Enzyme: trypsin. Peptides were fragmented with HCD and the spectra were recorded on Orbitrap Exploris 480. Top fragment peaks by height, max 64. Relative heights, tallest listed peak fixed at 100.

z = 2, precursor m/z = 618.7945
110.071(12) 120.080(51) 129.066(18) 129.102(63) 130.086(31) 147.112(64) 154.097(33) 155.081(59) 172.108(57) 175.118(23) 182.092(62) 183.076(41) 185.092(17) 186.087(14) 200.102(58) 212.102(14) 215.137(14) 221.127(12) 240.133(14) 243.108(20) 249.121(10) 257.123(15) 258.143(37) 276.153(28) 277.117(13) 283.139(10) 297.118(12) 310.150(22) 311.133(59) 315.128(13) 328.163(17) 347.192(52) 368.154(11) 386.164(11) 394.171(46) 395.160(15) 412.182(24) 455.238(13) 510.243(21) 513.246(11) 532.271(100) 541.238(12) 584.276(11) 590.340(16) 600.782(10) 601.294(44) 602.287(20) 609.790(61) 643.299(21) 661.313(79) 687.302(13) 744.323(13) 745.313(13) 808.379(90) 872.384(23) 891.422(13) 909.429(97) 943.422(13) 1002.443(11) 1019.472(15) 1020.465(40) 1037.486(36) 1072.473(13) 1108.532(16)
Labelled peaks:
  120.080 imm F
  129.102 y1-18
  130.086 y1-17
  147.112 y1
  172.108 a2
  182.092 b2-18
  183.076 b2-17
  186.087 int. GQ
  200.102 b2
  221.127 int. TF-28
  249.121 int. TF
  257.123 int. GQA
  258.143 y2-18
  276.153 y2
  277.117 int. FE
  297.118 int. EGQ-18
  310.150 b3-18
  311.133 b3-17
  315.128 int. EGQ
  328.163 b3
  347.192 y3
  386.164 int. EGQA
  412.182 b4-17
  510.243 y9-18^2+
  532.271 y5
  609.790 p-18^2+
  643.299 y6-18
  661.313 y6
  687.302 b6-18
  744.323 b7-18
  745.313 b7-17
  808.379 y7
  872.384 b8-18
  891.422 y8-18
  909.429 y8
  943.422 b9-18
  1019.472 y9-18
  1020.465 y9-17
  1037.486 y9
  1072.473 b10-18
  1108.532 y10
Possible identities:
- QAQTFEGQAEK - secure
Modifications: none; Monoisotopic mass: 1235.5782 Da; Precursor mass error: -3.1 ppm; Intensity explained: 76%; Bond coverage: 9 of 10; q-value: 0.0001; Stretches of unproven order: G7-Q8